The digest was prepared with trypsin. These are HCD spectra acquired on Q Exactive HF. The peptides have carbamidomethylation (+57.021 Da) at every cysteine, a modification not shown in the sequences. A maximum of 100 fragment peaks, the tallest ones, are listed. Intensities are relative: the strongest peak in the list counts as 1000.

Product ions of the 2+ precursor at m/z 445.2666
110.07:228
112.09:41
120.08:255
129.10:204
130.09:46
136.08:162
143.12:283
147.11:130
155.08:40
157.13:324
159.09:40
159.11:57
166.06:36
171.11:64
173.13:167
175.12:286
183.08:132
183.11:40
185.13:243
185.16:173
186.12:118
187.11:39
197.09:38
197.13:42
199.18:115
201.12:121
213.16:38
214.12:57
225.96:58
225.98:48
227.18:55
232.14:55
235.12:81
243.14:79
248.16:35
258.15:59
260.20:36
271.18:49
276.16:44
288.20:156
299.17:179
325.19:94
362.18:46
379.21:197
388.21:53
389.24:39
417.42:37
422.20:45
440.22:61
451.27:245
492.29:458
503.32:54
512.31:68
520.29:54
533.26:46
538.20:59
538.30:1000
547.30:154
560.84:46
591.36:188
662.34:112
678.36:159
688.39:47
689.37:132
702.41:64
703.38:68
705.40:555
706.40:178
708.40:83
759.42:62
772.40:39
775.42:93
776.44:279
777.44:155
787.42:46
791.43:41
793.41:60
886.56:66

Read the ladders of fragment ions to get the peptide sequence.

Precursor m/z 445.2666, charge 2+, neutral mass 888.519 Da.

The y ladder begins at 19.018 (water plus a proton) and is read from the C-terminus:
y1 175.12: +156.10 = R
y2 232.14: +57.02 = G
y3 379.21: +147.07 = F
y4 492.29: +113.08 = L/I
y5 591.36: +99.07 = V
y6 705.40: +114.04 = N
y7 776.44: +71.04 = A
MH+ minus the last y ion: 113.09 = L/I

We read the b series from the N-terminus, starting from a proton (1.007):
b2 185.13: +184.12 = a gap, perhaps A + L/I
b3 299.17: +114.04 = N

The peptide assignment is LANVLFGR, for which the calculated mass is 888.518 Da. The ladders do not distinguish L from I.

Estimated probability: 99%
Peak assignments:
112.09,immonium R-NH3
120.08,immonium F
157.13,a2
175.12,y1
185.13,b2
232.14,y2
271.18,a3
299.17,b3
362.18,y3-NH3
379.21,y3
492.29,y4
591.36,y5
705.40,y6
759.42,y7-NH3
776.44,y7